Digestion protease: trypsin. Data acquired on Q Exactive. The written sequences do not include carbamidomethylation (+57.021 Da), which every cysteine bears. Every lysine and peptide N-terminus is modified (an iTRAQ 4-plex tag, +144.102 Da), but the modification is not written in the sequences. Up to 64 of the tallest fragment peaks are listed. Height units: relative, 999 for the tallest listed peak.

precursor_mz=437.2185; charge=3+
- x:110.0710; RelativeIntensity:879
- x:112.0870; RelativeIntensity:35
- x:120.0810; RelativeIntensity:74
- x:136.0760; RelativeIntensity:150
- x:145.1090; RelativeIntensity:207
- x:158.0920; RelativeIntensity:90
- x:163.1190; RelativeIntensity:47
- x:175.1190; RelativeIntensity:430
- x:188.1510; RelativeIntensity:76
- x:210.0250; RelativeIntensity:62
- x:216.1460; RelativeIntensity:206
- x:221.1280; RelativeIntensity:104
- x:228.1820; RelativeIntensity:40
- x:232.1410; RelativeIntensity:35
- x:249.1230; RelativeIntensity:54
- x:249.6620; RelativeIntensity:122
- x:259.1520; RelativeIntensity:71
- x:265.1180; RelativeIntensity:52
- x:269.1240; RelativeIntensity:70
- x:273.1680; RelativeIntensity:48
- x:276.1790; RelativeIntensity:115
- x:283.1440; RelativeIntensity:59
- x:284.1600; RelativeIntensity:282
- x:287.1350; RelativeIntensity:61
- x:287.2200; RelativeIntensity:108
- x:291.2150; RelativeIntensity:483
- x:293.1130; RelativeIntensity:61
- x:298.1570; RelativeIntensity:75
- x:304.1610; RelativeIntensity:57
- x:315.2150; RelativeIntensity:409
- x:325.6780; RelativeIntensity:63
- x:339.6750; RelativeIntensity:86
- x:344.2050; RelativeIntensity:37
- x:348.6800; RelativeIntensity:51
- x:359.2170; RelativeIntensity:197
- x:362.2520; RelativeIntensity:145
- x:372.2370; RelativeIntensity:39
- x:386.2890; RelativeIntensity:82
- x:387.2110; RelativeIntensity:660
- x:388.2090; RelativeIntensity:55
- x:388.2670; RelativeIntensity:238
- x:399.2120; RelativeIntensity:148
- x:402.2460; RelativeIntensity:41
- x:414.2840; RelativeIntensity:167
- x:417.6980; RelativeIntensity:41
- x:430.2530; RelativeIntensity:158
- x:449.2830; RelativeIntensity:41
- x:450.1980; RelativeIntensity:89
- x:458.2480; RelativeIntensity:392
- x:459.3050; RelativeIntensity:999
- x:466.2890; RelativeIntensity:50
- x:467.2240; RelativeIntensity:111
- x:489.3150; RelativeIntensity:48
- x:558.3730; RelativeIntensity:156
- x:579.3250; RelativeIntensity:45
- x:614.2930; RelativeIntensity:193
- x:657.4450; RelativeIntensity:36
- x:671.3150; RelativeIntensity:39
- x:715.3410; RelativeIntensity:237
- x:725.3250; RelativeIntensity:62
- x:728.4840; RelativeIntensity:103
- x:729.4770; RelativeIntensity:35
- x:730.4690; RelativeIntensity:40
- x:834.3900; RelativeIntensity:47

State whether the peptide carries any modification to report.
No modification to report.

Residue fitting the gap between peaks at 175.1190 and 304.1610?
A residue mass of 129.0426, that of glutamate (E), matches the observed gap of 129.0420.

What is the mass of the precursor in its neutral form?
1308.634 Da, i.e. (m/z − 1.00728) × 3.

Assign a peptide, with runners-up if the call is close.
GGQAHTFYER
Estimated confidence: 99%

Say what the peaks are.
110.0710 Imm-H
112.0870 Imm-R-NH3
120.0810 Imm-F
136.0760 Imm-Y
145.1090 cleaved tag
158.0920 y(1)-NH3
175.1190 y(1)
221.1280 TF-CO internal
249.1230 TF internal
259.1520 b(2)
265.1180 YE-CO internal
287.1350 y(2)-NH3
293.1130 YE internal
298.1570 b(5)++
304.1610 y(2)
339.6750 b(6)-H2O++
348.6800 b(6)++
359.2170 a(3)
387.2110 b(3)
417.6980 y(6)-H2O++
430.2530 a(4)
450.1980 y(3)-NH3
458.2480 b(4)
467.2240 y(3)
614.2930 y(4)
715.3410 y(5)
834.3900 y(6)-H2O

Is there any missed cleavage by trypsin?
No.

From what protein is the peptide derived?
Adam6 protein (Adam6a, Q32NZ3), residues 283 to 292.

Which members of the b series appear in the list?
b2, b3, b4, b5 and b6.

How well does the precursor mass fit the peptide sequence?
By calculation the m/z is 437.2184, which means an error of +0.3 ppm.